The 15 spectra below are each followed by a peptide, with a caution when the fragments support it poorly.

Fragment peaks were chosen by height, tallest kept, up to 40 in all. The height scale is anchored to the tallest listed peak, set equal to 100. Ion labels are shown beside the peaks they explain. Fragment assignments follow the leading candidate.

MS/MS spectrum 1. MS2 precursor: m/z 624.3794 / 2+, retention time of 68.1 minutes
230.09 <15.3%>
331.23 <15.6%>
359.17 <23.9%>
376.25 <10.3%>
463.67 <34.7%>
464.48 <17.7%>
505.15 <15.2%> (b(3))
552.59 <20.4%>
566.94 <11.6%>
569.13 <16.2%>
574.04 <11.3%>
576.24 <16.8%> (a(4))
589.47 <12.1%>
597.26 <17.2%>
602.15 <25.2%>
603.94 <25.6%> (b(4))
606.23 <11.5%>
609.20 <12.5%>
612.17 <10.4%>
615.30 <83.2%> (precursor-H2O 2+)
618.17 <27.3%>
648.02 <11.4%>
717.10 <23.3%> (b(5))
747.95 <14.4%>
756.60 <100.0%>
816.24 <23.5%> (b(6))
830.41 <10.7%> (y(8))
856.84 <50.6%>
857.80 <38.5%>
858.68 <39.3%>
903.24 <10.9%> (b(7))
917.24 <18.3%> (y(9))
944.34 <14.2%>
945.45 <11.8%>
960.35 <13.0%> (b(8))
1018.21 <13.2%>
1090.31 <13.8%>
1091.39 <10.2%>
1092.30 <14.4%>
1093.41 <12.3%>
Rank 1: [TMT6plex]-TSSVLVSGLR
Posterior probability: 99%
Other possibilities: nothing close
Error: -0.4 ppm | Matched intensity: 27% | Bond coverage: 8 of 9 | Termini: one end was not made by the enzyme

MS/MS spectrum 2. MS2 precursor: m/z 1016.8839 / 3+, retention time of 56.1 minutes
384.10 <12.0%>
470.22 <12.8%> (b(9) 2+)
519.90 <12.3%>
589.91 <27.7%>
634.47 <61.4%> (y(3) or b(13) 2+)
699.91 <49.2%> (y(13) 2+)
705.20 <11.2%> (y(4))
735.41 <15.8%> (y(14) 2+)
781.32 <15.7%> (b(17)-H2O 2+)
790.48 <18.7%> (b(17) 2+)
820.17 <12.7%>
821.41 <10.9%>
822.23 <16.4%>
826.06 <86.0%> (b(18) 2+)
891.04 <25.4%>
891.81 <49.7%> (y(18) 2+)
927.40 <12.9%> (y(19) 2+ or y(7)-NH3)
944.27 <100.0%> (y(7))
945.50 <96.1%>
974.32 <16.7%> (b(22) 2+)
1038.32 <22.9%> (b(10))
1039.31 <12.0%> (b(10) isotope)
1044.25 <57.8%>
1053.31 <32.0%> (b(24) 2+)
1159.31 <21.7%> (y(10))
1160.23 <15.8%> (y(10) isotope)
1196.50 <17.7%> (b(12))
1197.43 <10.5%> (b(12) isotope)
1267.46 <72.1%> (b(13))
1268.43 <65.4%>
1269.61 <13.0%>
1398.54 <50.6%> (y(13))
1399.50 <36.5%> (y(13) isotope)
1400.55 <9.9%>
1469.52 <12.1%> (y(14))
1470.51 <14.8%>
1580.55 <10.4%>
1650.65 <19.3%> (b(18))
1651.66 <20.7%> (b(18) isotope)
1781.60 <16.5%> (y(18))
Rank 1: [TMT6plex]-SVPAGGAVAVSAAPGSAAPAAGSAPAAAEEK[TMT6plex]
Posterior probability: 90%
Other possibilities: nothing close
Error: +0.2 ppm | Matched intensity: 68% | Bond coverage: 10 of 30 | Termini: one end was not made by the enzyme

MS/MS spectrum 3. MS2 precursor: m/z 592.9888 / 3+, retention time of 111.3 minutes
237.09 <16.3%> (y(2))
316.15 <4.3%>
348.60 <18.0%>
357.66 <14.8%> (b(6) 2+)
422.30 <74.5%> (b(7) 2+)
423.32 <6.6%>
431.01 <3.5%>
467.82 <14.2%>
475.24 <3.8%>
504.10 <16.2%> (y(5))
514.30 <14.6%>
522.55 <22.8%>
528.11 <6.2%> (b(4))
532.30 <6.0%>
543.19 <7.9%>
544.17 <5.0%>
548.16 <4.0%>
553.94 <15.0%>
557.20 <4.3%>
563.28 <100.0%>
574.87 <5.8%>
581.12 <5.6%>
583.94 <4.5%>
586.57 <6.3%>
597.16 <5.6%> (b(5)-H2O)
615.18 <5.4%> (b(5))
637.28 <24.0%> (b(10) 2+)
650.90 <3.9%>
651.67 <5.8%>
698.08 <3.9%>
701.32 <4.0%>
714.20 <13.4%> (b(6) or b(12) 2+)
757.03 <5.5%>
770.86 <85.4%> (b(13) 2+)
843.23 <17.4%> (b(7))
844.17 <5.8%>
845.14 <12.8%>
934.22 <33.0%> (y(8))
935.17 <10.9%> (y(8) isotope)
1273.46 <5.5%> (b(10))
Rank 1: [TMT6plex]-AAGVSVEPFWPGLFA
Posterior probability: 90%
Other possibilities: nothing close
Error: -0.2 ppm | Matched intensity: 53% | Bond coverage: 6 of 14 | Termini: one end was not made by the enzyme

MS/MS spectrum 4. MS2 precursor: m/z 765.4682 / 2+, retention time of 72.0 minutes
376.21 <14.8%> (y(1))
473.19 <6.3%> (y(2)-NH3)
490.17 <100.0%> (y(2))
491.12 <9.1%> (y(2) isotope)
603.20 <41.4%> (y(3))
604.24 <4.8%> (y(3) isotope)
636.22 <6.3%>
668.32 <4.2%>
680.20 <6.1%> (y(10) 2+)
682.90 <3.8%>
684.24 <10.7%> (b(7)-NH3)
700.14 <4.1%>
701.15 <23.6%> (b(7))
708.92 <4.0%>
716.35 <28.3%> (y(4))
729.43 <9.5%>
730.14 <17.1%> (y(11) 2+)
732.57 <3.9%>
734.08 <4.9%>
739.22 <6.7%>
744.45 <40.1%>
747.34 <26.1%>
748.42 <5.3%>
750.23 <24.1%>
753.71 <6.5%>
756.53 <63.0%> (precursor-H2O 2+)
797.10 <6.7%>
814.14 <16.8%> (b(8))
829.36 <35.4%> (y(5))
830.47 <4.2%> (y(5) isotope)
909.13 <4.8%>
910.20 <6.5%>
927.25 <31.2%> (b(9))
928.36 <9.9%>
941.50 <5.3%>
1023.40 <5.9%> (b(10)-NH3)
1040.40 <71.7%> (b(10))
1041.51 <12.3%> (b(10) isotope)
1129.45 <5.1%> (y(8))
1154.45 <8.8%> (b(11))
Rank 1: AVMVSNVLLINK[TMT6plex]
Posterior probability: 99%
Other possibilities: nothing close
Error: +0.3 ppm | Matched intensity: 74% | Bond coverage: 8 of 11

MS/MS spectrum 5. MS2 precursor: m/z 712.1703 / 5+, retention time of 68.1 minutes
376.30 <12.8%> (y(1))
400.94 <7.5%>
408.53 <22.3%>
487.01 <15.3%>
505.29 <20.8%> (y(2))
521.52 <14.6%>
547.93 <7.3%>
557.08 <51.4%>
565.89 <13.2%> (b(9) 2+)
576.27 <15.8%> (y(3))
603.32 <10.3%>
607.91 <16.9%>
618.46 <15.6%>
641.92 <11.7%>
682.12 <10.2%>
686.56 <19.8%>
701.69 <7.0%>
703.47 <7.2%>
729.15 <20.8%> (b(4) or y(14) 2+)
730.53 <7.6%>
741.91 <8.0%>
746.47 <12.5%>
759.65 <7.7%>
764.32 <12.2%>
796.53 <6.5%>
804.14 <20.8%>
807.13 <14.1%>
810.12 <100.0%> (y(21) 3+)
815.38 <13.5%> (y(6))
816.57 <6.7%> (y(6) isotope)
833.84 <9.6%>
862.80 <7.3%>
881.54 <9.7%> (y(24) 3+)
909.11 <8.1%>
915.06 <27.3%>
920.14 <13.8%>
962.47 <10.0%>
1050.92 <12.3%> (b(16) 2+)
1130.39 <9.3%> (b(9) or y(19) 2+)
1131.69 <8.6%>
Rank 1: [TMT6plex]-EELQAN[Deamidated]GSAPAADK[TMT6plex]EEPASGSAATPAAAEK[TMT6plex]
Posterior probability: 65%
Other possibilities: [TMT6plex]-EELQ[Deamidated]ANGSAPAADK[TMT6plex]EEPASGSAATPAAAEK[TMT6plex] (confidence 5%)

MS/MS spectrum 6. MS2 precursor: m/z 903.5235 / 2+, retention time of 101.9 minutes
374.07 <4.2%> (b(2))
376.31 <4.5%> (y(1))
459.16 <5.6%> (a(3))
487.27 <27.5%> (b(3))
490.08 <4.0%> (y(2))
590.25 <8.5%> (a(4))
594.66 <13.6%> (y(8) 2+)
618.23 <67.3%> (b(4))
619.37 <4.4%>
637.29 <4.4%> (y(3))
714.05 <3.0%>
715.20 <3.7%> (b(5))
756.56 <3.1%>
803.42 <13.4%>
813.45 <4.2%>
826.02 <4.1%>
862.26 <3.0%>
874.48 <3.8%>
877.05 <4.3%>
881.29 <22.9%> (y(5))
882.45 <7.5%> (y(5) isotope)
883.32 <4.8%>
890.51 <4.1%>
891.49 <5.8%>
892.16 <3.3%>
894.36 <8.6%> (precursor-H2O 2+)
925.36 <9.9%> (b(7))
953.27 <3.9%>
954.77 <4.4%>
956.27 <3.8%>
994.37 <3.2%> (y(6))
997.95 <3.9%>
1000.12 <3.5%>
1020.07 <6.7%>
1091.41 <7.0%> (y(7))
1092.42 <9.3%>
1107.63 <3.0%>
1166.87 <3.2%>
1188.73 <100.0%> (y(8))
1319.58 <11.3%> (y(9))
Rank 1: [TMT6plex]-SGLMPPLPFFNK[TMT6plex]
Posterior probability: 99%
Other possibilities: nothing close
Error: +0.5 ppm | Matched intensity: 75% | Bond coverage: 9 of 11 | Termini: one end was not made by the enzyme

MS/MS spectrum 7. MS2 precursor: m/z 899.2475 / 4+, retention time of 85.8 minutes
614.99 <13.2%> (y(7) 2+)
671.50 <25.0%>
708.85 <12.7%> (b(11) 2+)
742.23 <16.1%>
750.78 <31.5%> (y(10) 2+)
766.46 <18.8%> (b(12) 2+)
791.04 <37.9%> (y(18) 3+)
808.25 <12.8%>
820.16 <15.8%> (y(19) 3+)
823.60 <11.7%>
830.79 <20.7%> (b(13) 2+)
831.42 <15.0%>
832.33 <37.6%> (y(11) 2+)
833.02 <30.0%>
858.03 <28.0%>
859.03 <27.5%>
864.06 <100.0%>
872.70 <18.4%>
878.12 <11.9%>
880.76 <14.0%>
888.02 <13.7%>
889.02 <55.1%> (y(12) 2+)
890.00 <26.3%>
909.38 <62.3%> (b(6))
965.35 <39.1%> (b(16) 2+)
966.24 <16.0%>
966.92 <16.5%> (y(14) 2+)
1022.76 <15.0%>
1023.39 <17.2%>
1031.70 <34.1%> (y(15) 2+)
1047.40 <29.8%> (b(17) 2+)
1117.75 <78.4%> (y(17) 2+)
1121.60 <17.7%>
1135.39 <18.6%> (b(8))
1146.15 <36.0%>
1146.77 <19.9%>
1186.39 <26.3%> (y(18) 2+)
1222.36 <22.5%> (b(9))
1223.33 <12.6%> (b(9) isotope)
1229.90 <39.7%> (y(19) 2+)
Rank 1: [TMT6plex]-SSFVC[Carbamidomethyl]VILSHGDEGVIYGTNGPVELK[TMT6plex]K[TMT6plex] as its M+1 isotope
Posterior probability: 99%
Other possibilities: nothing close
Matched intensity: 57% | Bond coverage: 11 of 26

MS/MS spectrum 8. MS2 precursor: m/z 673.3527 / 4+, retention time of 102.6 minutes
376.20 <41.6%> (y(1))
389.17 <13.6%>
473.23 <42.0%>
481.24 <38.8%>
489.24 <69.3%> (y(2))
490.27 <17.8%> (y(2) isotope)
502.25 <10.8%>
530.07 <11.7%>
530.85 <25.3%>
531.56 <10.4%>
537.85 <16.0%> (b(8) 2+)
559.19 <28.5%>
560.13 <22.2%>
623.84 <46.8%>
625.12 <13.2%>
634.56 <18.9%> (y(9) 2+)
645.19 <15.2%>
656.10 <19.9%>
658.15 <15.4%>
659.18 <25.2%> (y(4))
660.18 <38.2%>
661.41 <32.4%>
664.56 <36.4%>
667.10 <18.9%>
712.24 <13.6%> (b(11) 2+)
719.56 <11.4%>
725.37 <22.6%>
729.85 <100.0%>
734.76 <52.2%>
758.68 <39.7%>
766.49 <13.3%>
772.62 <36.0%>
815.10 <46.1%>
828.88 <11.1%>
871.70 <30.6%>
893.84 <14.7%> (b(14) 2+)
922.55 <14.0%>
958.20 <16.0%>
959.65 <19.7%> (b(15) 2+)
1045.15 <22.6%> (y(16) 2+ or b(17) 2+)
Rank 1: [TMT6plex]-PAFGTNQEDYASYIMNGIIK[TMT6plex]
Posterior probability: 90%
Other possibilities: nothing close
Error: -0.4 ppm | Matched intensity: 24% | Bond coverage: 7 of 19

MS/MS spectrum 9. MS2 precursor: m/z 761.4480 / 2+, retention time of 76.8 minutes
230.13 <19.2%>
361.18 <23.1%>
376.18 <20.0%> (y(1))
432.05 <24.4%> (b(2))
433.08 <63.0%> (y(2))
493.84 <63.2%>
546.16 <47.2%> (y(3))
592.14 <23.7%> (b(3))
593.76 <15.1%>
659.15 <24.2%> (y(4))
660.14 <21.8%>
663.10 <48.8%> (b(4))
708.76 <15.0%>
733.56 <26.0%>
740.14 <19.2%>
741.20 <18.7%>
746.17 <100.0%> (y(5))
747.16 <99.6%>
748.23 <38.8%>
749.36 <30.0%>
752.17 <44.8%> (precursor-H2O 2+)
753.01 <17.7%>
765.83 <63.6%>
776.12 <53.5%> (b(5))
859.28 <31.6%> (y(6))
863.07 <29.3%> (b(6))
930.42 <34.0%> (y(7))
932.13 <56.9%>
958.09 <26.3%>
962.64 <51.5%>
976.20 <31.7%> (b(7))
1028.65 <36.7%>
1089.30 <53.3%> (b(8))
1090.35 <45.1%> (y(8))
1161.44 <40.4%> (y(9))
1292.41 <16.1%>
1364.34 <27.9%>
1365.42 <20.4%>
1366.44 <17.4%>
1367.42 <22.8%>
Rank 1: [TMT6plex]-MAC[Carbamidomethyl]AISILGK[TMT6plex]
Posterior probability: 99%
Other possibilities: nothing close
Error: -0.7 ppm | Matched intensity: 49% | Bond coverage: 9 of 9 | Termini: one end was not made by the enzyme

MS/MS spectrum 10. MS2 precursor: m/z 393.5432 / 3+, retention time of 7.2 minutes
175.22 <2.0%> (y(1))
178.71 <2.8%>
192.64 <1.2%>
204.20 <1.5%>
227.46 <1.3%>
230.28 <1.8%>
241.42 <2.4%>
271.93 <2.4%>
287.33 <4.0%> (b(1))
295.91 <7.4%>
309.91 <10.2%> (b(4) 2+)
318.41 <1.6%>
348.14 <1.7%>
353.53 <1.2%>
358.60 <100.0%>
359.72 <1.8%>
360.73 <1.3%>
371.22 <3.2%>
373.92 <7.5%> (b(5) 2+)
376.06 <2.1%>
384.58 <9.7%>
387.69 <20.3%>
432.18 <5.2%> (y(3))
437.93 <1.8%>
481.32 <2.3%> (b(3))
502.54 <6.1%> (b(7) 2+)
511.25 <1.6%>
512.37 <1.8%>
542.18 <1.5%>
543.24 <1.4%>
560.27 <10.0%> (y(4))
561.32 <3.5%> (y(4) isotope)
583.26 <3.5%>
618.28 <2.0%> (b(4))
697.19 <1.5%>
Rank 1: [TMT6plex]-GPPHQQER as its M+1 isotope
Posterior probability: 45%
Other possibilities: [TMT6plex]-GPPHQ[Deamidated]QER (confidence 40%)

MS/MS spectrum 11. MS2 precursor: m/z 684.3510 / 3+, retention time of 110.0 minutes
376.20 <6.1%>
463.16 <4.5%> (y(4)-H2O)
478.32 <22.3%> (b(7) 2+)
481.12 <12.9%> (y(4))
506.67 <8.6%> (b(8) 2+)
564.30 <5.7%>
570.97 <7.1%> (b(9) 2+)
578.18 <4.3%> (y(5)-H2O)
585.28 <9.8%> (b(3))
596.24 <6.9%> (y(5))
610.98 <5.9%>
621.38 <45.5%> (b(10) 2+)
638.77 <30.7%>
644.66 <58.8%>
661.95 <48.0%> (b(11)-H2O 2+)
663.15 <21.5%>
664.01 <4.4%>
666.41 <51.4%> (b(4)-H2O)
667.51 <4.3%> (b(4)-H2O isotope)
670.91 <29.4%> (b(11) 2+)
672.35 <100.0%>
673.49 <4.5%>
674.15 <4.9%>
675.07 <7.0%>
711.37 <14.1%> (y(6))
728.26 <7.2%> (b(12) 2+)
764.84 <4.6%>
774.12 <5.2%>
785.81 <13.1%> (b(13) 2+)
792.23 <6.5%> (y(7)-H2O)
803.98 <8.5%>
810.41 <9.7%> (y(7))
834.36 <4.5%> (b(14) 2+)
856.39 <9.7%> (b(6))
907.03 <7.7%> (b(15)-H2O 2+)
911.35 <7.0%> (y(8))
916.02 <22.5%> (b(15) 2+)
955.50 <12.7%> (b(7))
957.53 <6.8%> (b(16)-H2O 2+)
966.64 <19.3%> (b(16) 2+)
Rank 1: [TMT6plex]-EILVGDVGQTVDDPYTT
Posterior probability: 99%
Other possibilities: nothing close
Error: +0.1 ppm | Matched intensity: 60% | Bond coverage: 12 of 16 | Termini: one end was not made by the enzyme

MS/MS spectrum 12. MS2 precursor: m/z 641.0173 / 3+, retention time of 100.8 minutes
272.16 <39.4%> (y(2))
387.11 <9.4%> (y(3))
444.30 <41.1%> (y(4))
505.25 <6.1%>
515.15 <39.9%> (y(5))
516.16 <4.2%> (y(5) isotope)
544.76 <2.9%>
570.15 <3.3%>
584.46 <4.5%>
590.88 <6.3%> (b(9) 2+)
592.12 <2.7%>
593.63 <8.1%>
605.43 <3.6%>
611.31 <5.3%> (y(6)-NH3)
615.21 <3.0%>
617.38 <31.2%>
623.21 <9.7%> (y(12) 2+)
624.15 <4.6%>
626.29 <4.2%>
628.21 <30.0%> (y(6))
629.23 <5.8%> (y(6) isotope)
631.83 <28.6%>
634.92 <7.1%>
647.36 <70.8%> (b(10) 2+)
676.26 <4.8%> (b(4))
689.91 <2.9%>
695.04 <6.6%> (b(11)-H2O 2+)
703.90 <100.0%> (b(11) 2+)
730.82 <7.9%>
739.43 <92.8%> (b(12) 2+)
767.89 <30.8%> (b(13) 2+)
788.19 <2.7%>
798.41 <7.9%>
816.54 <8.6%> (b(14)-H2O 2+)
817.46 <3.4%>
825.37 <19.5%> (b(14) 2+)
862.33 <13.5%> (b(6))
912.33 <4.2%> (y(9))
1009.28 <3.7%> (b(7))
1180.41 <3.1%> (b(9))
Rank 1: [TMT6plex]-GYILGEFGNLIAGDPR
Posterior probability: 99%
Other possibilities: nothing close
Error: -0.4 ppm | Matched intensity: 80% | Bond coverage: 9 of 15 | Termini: one end was not made by the enzyme

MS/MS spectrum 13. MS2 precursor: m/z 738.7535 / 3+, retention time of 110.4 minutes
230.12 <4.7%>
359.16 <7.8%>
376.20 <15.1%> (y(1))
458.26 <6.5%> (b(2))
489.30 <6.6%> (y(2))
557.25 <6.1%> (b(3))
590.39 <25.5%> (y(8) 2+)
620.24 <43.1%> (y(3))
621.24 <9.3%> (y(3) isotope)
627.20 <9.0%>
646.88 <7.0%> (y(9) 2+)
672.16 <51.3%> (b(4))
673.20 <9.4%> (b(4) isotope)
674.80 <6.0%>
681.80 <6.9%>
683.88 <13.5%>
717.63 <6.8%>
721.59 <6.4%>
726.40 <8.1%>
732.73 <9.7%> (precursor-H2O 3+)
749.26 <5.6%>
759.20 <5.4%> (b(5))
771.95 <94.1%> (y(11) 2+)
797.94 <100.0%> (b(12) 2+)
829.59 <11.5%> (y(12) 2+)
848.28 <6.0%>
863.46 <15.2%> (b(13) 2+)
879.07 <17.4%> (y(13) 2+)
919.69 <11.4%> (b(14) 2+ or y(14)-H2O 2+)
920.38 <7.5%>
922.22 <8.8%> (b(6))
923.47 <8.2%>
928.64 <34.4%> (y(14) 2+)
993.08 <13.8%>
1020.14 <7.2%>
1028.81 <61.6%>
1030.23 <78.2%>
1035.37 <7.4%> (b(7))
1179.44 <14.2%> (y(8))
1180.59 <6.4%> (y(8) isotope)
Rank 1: [TMT6plex]-EVVDSYLPVILDMIK[TMT6plex] and a sodium ion in place of a proton (+21.982 Da), position not fixed by the fragments
Posterior probability: 90%
Other possibilities: nothing close

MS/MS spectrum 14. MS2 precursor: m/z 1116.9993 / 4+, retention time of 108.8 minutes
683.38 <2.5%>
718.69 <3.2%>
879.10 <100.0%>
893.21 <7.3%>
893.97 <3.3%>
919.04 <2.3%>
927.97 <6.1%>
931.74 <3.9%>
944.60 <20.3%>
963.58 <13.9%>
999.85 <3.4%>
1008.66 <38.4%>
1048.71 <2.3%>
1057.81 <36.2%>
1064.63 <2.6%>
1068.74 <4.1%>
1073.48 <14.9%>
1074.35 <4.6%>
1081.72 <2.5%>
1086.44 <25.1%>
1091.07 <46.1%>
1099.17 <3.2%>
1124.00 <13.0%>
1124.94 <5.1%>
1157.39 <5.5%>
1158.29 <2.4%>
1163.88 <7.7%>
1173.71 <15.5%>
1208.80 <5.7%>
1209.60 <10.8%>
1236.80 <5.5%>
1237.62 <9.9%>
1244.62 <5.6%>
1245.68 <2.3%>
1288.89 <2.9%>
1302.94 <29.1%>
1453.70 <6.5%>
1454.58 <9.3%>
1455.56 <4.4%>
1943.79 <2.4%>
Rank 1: no confident match

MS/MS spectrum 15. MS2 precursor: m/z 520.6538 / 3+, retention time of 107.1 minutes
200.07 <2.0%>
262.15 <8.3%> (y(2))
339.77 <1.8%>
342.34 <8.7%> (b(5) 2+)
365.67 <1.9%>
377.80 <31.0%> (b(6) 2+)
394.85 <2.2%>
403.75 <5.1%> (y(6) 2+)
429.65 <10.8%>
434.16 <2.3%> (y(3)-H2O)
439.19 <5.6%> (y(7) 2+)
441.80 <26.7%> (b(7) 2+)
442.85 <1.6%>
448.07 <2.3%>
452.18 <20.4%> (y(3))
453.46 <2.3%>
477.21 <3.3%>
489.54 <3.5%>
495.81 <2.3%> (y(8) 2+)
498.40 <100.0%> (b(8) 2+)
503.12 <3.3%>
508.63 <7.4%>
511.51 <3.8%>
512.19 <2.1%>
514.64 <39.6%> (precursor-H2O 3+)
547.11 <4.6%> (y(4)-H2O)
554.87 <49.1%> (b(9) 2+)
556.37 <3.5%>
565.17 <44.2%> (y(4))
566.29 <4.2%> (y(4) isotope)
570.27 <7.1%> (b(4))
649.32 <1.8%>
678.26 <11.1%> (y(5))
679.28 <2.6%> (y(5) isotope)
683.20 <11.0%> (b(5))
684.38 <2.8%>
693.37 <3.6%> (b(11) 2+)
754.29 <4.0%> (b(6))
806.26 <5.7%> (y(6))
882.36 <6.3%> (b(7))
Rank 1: [TMT6plex]-ALGVLAQLIW[Trp->Kynurenin]SR
Posterior probability: 90%
Other possibilities: nothing close
Error: -0.1 ppm | Matched intensity: 88% | Bond coverage: 8 of 11

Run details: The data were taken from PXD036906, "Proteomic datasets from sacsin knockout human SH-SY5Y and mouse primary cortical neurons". Organism: Mus musculus. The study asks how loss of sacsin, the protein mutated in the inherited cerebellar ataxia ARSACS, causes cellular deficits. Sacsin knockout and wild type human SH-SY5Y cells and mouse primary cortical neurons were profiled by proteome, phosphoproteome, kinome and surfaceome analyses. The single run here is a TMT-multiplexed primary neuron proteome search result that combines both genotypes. For digestion, trypsin was used. Precursors were fragmented using CID. Fragment masses are of low resolution, good to about 0.5 m/z.